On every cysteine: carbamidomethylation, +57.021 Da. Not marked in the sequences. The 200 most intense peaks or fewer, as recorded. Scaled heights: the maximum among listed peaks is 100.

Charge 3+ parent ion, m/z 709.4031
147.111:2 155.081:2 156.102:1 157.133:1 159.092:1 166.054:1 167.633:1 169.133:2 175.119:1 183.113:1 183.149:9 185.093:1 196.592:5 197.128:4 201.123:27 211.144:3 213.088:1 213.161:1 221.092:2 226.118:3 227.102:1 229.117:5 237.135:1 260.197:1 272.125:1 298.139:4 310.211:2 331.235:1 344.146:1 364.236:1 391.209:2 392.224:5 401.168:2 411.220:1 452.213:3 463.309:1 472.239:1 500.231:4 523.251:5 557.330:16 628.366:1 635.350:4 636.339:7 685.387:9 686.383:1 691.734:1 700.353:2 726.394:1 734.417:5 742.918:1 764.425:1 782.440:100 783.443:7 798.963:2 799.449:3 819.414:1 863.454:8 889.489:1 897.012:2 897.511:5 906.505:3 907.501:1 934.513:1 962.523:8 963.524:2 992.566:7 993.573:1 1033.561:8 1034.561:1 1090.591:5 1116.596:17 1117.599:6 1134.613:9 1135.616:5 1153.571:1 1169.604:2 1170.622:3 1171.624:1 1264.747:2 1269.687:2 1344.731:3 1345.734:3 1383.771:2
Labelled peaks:
y1 +K: 147.111
y2 +L: 260.197
y3 +A: 331.235
y5 +PE: 557.330
y6 +A: 628.366
y7 +G: 685.387
y8 +P: 782.440
y10 +PI: 992.566
b2 +DI: 229.117
b3 +D: 344.146
b4 +G: 401.168
b5 +V: 500.231
b7 +LL: 726.394
b8 +H: 863.454
b9 +V: 962.523
b10 +A: 1033.561
b11 +T: 1134.613
b13 +PI: 1344.731
y8-H2O: 764.425
y14-NH3: 1383.771
b11-H2O: 1116.596
b18-H2O 2+: 889.489
a2: 201.123
a5: 472.239
int PG: 155.081
int PI-CO: 183.149
int PI: 211.144
int VL: 213.161
int PGA: 226.118
int PE: 227.102
int HV: 237.135
int DGV: 272.125
int APE: 298.139
int PEAL: 411.220
int PGAPE: 452.213
int PGAPEA: 523.251
y8 iso1: 783.443
b9 iso1: 963.524
y10 iso1: 993.573
b10 iso1: 1034.561
b11-H2O iso1: 1117.599
b11 iso1: 1135.616
b13 iso1: 1345.734
What it could be: {"DIDGVLLHVATPIPGAPEALK": 0.99}
PTMs: none | Precursor mass error: +4.3 ppm | Matched intensity: 78% | Cleavages seen: 16 of 20 | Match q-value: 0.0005 | Protein match: HAD-superfamily subfamily IIA hydrolase (SMACR_02898, A0A8S8ZH36) | Specificity: one end was not made by the enzyme | Residues whose order the peaks leave open: D1-I2, P12-I13, P17-E18

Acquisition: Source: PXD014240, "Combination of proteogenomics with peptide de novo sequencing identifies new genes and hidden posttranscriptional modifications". The sample was taken from Sordaria macrospora. Sample details: strain: R19027 (wild type); genotype: wild type; genome: PRJNA391581; material: mycelium; time: 7 days; medium: BMM liquid medium; method: trypsin digestion, pH 8. Digestion enzyme: trypsin.